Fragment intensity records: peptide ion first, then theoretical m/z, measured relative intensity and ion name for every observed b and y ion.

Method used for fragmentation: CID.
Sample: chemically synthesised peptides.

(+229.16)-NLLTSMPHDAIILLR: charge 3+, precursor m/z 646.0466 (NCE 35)
<pre>
288.20	3 y2
344.21	5 b1
401.29	7 y3
457.30	13 b2
475.79	30 y8++
514.37	23 y4
524.32	100 y9++
562.31	13 b8++
570.38	12 b3
589.84	4 y10++
619.82	22 b9++
627.46	23 y5
633.36	3 y11++
655.34	23 b10++
671.43	9 b4
683.88	3 y12++
698.49	32 y6
711.88	23 b11++
740.42	24 y13++
758.46	40 b5
768.43	18 b12++
796.96	2 y14++
813.52	58 y7
824.97	10 b13++
881.51	4 b14++
889.50	54 b6
950.58	17 y8
1047.63	41 y9
1178.67	1 y10
1265.70	1 y11
</pre>

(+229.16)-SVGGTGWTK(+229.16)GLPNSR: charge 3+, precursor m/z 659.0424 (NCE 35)
<pre>
262.15	1 y2
317.20	10 b1
376.19	7 y3
416.27	7 b2
473.29	31 b3
500.81	8 y7++
530.31	5 b4
551.33	11 y8++
586.33	6 y5
631.36	18 b5
643.35	46 y6
644.37	75 y9++
666.89	7 b9++
672.88	8 y10++
688.38	7 b6
695.40	20 b10++
723.41	3 y11++
751.92	100 y12++
780.43	40 y13++
800.47	2 b12++
829.96	28 y14++
857.49	15 b13++
874.46	15 b7
901.00	31 b14++
975.51	1 b8
1000.61	3 y7
1101.66	3 y8
1344.76	2 y10
</pre>

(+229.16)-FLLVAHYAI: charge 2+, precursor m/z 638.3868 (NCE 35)
<pre>
366.20	2 y3
455.79	92 b6++
490.32	1 b2
503.26	5 y4
537.32	94 b7++
572.84	100 b8++
574.30	5 y5
603.41	5 b3
702.48	12 b4
773.51	41 b5
910.57	10 b6
</pre>

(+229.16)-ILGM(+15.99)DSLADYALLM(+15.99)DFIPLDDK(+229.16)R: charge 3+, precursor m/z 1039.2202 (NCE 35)
<pre>
324.21	14 y3++
343.25	14 b1
456.34	14 b2
486.79	57 y6++
532.38	86 y2
543.33	14 y7++
616.86	86 y8++
647.40	14 y3
775.42	43 b5
862.45	14 b6
896.50	29 y13++
972.57	100 y6
975.54	57 b7
978.03	57 y14++
1127.60	14 y17++
1161.60	57 b9
1171.12	14 y18++
1232.72	14 y8
1324.67	14 b10
1330.66	29 y21++
1347.75	14 y9
1387.20	29 y22++
1395.70	29 b11
1471.27	29 b22++
1494.78	14 y10
1508.79	29 b12
1621.87	14 b13
1883.93	14 b15
</pre>

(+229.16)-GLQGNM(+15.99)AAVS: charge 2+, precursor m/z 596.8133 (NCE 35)
<pre>
205.12	9 y2
494.23	18 y5
917.47	9 b7
988.51	100 b8
</pre>

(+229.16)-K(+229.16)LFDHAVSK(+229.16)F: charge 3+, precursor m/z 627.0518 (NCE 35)
<pre>
350.76	2 b2++
424.29	3 b3++
459.27	3 y6++
481.81	100 b4++
523.34	3 y2
550.34	13 b5++
585.86	27 b6++
587.43	5 b1
610.38	14 y3
635.39	2 b7++
678.91	2 b8++
700.51	1 b2
709.44	13 y4
780.48	9 y5
857.53	2 b9++
917.54	22 y6
962.61	4 b4
1032.57	1 y7
1099.67	1 b5
</pre>

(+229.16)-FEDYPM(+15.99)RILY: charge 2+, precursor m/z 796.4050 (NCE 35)
<pre>
377.24	5 b1
506.28	6 b2
564.35	3 y4
592.78	11 b7++
621.31	100 b3
649.33	23 b8++
705.87	61 b9++
711.39	3 y5
784.37	10 b4
808.44	4 y6
971.50	57 y7
1028.46	3 b6
1086.53	3 y8
1215.57	3 y9
</pre>

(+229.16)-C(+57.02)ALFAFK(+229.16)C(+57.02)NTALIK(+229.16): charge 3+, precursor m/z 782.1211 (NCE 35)
<pre>
301.73	2 y3++
376.28	68 y1
390.20	26 b1
444.79	5 y6++
461.24	23 b2
489.36	40 y2
524.80	7 y7++
574.32	50 b3
602.44	30 y3
648.88	30 b7++
673.48	30 y4
703.43	23 y8++
721.39	37 b4
728.90	100 b8++
774.53	10 y5
776.97	5 y9++
785.92	5 b9++
792.43	19 b5
812.49	42 y10++
836.44	47 b10++
871.96	84 b11++
886.02	59 y11++
888.57	14 y6
928.50	45 b12++
939.50	14 b6
942.56	40 y12++
978.08	66 y13++
985.04	62 b13++
1048.60	24 y7
1296.75	2 b7
1405.86	16 y8
1552.93	2 y9
1623.97	3 y10
1742.91	2 b11
1969.08	2 b13
</pre>

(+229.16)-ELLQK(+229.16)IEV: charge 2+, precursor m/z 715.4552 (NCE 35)
<pre>
359.21	26 b1
360.21	3 y3
472.30	26 b2
535.85	67 b5++
536.35	27 y7++
585.38	25 b3
592.39	94 b6++
656.92	100 b7++
717.47	2 y4
845.53	21 y5
958.61	21 y6
1070.70	2 b5
1071.70	21 y7
1183.78	2 b6
</pre>

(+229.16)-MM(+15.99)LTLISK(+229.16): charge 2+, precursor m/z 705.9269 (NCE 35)
<pre>
361.21	39 b1
376.28	33 y1
463.31	100 y2
508.25	18 b2
576.39	67 y3
621.33	16 b3
689.48	47 y4
722.38	16 b4
790.52	56 y5
835.46	29 b5
903.61	34 y6
948.55	31 b6
1035.58	10 b7
1050.64	13 y7
</pre>